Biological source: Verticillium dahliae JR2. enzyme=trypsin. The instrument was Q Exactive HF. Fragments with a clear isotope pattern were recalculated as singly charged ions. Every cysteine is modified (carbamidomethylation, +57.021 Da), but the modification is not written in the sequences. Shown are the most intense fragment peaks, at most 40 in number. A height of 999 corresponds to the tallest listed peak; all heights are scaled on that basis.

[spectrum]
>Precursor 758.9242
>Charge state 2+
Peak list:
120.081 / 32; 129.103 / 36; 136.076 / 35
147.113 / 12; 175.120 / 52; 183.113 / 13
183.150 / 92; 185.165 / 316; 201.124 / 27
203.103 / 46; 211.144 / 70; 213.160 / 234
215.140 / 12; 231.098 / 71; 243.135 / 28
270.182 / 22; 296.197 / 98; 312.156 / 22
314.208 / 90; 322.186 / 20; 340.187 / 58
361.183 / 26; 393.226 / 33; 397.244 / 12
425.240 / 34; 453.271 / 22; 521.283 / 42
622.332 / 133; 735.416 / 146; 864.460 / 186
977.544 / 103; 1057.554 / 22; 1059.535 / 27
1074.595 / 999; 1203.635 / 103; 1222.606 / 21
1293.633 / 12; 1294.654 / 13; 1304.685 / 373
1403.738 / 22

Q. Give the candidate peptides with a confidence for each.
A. IVTEPLELTQAFR
Match probability: 99%
Other candidates: nothing close

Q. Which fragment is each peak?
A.
175.120: y1
322.186: y2
393.226: y3
521.283: y4
622.332: y5
735.416: y6
864.460: y7
977.544: y8
1074.595: y9
1203.635: y10
1304.685: y11
213.160: b2
314.208: b3
296.197: b3-H2O
425.240: b4-H2O
185.165: a2
183.113: int(VT-H2O)
183.150: int(PL-CO)
201.124: int(VT)
203.103: int(TE-CO)
211.144: int(PL)
215.140: int(LT)
231.098: int(TE)
243.135: int(LE)
340.187: int(EPL)
453.271: int(PLEL)
120.081: immonium F